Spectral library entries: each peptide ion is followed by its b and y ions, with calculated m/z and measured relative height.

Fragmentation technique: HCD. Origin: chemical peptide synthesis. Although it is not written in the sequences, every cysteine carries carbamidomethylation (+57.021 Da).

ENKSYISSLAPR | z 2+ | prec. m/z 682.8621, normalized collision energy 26
1121.63|11 = y10
1022.52|3 = b9
993.54|100 = y9
906.50|59 = y8
743.44|66 = y7
735.37|13 = b6
630.36|60 = y6
622.28|13 = b5
618.34|31 = y11^2
561.32|51 = y10^2
543.32|13 = y5
459.22|14 = b4
456.29|4 = y4
372.19|6 = b3
343.21|16 = y3
272.17|19 = y2
244.09|5 = b2
175.12|10 = y1

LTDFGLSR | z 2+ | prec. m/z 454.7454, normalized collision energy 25
795.40|44 = y7
694.35|100 = y6
579.32|32 = y5
534.26|1 = b5
477.23|1 = b4
432.26|27 = y4
398.20|3 = y7^2
375.24|4 = y3
347.68|1 = y6^2
330.17|8 = b3
290.17|1 = y5^2
262.15|3 = y2
215.14|27 = b2
175.12|1 = y1

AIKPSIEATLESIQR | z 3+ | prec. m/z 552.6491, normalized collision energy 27
1046.55|2 = y9
1024.60|3 = b10
917.51|9 = y8
911.52|19 = b9
846.47|17 = y7
810.47|17 = b8
745.42|37 = y6
739.43|18 = b7
736.41|7 = y13^2
672.36|3 = y12^2
632.34|100 = y5
610.39|9 = b6
512.81|2 = b10^2
503.29|53 = y4
497.31|2 = b5
459.26|2 = y8^2
456.26|9 = b9^2
423.74|3 = y7^2
416.26|10 = y3
405.74|7 = b8^2
373.21|6 = y6^2
370.22|8 = b7^2
313.22|2 = b3
303.18|11 = y2
185.13|8 = b2
175.12|10 = y1

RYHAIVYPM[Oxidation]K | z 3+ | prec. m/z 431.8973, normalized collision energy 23
766.42|20 = y6
740.42|18 = b6
653.33|100 = y5
641.35|25 = b5
574.29|8 = b9^2
554.26|69 = y4
528.27|95 = b4
457.23|67 = b3
452.25|29 = b7^2
391.20|97 = y3
370.71|54 = b6^2
321.18|89 = b5^2
294.15|6 = y2
277.64|7 = y4^2
264.64|77 = b4^2
229.12|44 = b3^2
147.11|34 = y1